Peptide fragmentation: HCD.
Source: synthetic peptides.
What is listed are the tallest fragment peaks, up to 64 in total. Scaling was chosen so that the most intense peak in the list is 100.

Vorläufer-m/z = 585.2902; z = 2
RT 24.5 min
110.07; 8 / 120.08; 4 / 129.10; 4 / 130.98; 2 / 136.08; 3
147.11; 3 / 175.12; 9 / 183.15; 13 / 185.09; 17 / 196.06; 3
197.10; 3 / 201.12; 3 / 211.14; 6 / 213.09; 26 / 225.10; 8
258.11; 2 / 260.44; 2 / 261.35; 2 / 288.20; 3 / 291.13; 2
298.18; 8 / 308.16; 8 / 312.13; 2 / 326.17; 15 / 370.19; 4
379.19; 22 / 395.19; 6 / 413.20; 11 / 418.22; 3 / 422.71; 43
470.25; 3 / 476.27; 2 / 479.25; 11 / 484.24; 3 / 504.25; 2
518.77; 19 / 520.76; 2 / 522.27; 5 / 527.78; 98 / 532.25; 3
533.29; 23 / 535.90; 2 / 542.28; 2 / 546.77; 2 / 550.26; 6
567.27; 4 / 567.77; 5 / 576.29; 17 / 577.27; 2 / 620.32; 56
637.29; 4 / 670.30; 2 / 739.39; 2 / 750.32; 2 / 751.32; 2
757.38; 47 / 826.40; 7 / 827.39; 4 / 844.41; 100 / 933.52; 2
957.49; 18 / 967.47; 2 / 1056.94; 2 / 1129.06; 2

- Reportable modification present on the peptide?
  The answer is no.

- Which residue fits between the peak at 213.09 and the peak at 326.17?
  Measured gap 113.08 versus residue mass 113.08: a match to leucine or isoleucine (L/I).

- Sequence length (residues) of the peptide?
  Number of residues: 11.

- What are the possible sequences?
  #1 DPISHSGGMLR 0.99

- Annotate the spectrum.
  {"844.41": "y8", "527.78": "y10++", "620.32": "y6", "757.38": "y7", "422.71": "y8++", "213.09": "b2", "533.29": "y5", "379.19": "y7++", "518.77": "y10-H2O++", "957.49": "y9", "576.29": "prec-H2O++", "185.09": "a2", "326.17": "b3", "183.15": "int PI-CO", "479.25": "y9++", "413.20": "b4", "175.12": "y1", "225.10": "int SH", "298.18": "a3", "308.16": "b3-H2O", "110.07": "H immonium", "826.40": "y8-H2O", "211.14": "int PI", "395.19": "b4-H2O", "550.26": "b5", "522.27": "a5", "370.19": "y7-H2O++", "637.29": "b6", "827.39": "y8-NH3", "532.25": "b5-H2O", "470.25": "y9-H2O++", "197.10": "int SH-CO", "288.20": "y2", "201.12": "int IS", "312.13": "int SHS", "476.27": "y4"}

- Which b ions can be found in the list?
  b2, b3, b4, b5 and b6.

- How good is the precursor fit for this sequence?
  m/z (calc) = 585.2902; error = 0.0 ppm.

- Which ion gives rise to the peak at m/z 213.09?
  At m/z 213.09: b2, corresponding to the first 2 residues (DP), charge 1+.